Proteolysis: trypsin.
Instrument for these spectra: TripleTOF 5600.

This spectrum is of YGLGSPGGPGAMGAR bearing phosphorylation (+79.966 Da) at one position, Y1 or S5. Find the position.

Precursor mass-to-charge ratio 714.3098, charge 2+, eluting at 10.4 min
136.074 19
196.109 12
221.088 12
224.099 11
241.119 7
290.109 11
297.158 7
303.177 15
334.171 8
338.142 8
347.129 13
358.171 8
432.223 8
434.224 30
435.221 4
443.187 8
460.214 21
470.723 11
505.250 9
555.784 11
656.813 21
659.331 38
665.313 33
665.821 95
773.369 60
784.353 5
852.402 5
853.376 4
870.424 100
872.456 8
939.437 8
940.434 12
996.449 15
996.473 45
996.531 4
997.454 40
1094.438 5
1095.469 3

There is a fit between b2 at 221.088, b3 at 334.171 and y12 at 1094.438 and S5, and none between b2 at 221.088, b3 at 334.171 and y12 at 1094.438 and Y1. The answer is S5, corresponding to YGLGS[+79.9663]PGGPGAMGAR.

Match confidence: 99%
Assignments: 870.424 (y10), 773.369 (y9), 996.473 (y12-H3PO4), 659.331 (y7), 665.313 (precursor-H3PO4²⁺), 434.224 (y4), 460.214 (b5-H3PO4), 136.074 (immonium Y), 303.177 (y3), 221.088 (b2), 505.250 (y5), 334.171 (b3), 939.437 (y11-H3PO4), 1094.438 (y12)